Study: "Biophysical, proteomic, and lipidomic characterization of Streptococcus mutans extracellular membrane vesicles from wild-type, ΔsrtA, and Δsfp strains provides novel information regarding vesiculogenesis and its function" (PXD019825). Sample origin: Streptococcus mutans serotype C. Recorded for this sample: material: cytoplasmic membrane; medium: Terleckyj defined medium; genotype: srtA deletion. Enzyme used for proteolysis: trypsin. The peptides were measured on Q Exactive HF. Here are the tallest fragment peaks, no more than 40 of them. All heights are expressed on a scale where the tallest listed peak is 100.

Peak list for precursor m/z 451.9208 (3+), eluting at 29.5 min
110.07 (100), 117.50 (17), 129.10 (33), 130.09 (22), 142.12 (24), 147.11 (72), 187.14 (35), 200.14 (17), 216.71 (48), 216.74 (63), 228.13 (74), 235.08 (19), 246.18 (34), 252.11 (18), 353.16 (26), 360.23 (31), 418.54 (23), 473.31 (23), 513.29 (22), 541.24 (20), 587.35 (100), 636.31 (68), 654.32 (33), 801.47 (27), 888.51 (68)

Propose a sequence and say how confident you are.
LTNHSTINLNVK, probability 99%

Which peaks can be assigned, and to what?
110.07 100 Imm-H
117.50 17 unknown
129.10 33 y1-H2O+
130.09 22 y1-NH3+
142.12 24 unknown
147.11 72 y1+
187.14 35 a2+
200.14 17 internal IN-CO
216.71 48 unknown
216.74 63 unknown
228.13 74 internal IN
235.08 19 unknown
246.18 34 y2+
252.11 18 internal NH
353.16 26 internal TNH
360.23 31 y3+
418.54 23 unknown
473.31 23 y4+
513.29 22 y9++
541.24 20 unknown
587.35 100 y5+
636.31 68 b6-H2O+
654.32 33 b6+
801.47 27 y7+
888.51 68 y8+

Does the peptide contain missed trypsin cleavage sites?
None present.

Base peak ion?
The signal at m/z 110.07 is annotated Imm-H: the immonium ion of histidine.

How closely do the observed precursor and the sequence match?
Computed m/z 451.9210, giving -0.5 ppm error.